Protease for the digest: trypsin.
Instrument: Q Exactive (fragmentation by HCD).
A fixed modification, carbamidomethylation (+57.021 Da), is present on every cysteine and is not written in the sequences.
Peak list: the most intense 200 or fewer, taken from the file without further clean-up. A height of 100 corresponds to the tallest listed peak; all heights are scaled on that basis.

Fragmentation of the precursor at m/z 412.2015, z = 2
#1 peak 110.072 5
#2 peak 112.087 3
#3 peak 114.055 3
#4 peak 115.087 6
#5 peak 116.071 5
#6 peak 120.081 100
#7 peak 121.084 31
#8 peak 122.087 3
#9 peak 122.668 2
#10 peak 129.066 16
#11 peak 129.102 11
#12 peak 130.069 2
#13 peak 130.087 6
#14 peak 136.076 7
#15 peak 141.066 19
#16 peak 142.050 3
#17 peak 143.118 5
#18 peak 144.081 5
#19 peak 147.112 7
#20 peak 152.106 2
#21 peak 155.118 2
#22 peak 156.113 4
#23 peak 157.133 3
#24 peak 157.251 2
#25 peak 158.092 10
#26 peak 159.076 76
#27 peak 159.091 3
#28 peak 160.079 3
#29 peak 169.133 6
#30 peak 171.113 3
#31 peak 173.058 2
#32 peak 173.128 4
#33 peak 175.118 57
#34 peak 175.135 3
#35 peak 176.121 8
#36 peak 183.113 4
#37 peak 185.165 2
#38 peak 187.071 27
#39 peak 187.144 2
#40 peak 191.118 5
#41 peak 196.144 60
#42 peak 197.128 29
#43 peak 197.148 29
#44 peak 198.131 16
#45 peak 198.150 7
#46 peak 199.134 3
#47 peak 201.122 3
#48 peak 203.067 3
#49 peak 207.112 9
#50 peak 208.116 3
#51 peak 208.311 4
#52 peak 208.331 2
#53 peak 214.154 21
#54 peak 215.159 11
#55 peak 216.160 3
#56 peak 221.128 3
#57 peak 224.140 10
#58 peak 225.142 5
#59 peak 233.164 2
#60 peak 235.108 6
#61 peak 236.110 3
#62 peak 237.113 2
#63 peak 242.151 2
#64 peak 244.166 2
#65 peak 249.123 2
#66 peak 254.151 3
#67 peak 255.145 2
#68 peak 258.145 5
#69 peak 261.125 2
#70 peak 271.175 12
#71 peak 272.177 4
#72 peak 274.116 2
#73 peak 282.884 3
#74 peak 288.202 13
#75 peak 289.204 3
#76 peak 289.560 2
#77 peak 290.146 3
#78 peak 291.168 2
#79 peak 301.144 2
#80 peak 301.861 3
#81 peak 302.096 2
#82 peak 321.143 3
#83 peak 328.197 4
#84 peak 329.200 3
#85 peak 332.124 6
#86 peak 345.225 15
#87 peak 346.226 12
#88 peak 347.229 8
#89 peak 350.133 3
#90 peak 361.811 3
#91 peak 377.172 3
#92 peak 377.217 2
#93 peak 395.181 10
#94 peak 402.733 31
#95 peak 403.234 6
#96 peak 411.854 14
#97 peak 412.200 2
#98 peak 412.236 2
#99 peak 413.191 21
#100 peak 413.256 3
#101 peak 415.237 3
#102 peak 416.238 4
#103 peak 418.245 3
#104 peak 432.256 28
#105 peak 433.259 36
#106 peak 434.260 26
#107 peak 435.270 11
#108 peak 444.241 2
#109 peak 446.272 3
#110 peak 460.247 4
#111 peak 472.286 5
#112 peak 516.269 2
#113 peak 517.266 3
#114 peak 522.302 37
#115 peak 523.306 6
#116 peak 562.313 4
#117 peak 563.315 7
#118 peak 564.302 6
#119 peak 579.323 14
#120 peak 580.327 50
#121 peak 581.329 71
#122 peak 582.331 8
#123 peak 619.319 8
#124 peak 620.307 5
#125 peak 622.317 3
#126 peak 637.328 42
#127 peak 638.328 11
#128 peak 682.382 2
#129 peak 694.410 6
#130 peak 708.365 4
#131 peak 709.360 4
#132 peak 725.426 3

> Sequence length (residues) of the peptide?
7 residues in total.

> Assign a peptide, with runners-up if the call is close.
DADSFLR, 0.99

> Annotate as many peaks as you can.
imm F = 120.08; a2 = 159.08; y1 = 175.12; y5 = 637.33; y4 = 522.30; b2 = 187.07; y2 = 288.20; y2-NH3 = 271.18; y3 = 435.27; y5 iso1 = 638.33; y1-NH3 = 158.09; y1 iso1 = 176.12; y5-H2O = 619.32; y4 iso1 = 523.31; internal-DSF-H2O = 332.12; y5-NH3 = 620.31; y2-NH3 iso1 = 272.18; y6 = 708.37; imm R-NH3 = 112.09; a2 iso1 = 160.08; y3-NH3 = 418.25; internal-DSF = 350.13; y2 iso1 = 289.20; b3 = 302.10; prec²⁺ = 412.20